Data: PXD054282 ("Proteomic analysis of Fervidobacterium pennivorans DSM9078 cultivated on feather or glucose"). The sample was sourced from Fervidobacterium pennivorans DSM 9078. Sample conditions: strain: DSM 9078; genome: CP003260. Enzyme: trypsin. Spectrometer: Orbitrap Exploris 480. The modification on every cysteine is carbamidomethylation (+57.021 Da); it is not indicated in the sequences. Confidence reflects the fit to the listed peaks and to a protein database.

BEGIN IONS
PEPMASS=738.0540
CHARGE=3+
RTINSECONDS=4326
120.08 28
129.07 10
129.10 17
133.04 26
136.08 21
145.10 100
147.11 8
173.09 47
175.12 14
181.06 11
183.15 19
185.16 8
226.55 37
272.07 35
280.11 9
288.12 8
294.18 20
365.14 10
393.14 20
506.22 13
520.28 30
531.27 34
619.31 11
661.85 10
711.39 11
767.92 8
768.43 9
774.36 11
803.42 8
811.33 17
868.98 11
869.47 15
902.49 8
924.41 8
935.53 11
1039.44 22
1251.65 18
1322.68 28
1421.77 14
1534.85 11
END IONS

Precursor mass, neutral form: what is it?
Mass (neutral) 2211.140 Da, computed as (m/z − 1.00728) × 3.

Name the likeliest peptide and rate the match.
TADGGYILVASTQSSKLPEFK (0.99)

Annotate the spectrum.
  120.08 imm(F)
  129.10 y1-H2O
  136.08 imm(Y)
  145.10 a2
  147.11 y1
  173.09 b2
  288.12 b3
  294.18 y2
  393.14 internal-DGGY
  520.28 y4
  661.85 y12²⁺
  711.39 y13²⁺
  767.92 y14²⁺
  768.43 y14²⁺ M+1
  935.53 y8
  1251.65 y11
  1322.68 y12
  1421.77 y13
  1534.85 y14

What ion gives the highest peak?
mz=145.10; ion=a2; description=the first 2 residues (TA), charge 1+, minus CO

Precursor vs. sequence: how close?
Theoretical m/z 738.0547; mass error -1.0 ppm.

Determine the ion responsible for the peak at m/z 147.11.
The identity of the m/z 147.11 peak is y1: the last residue (K), charge 1+.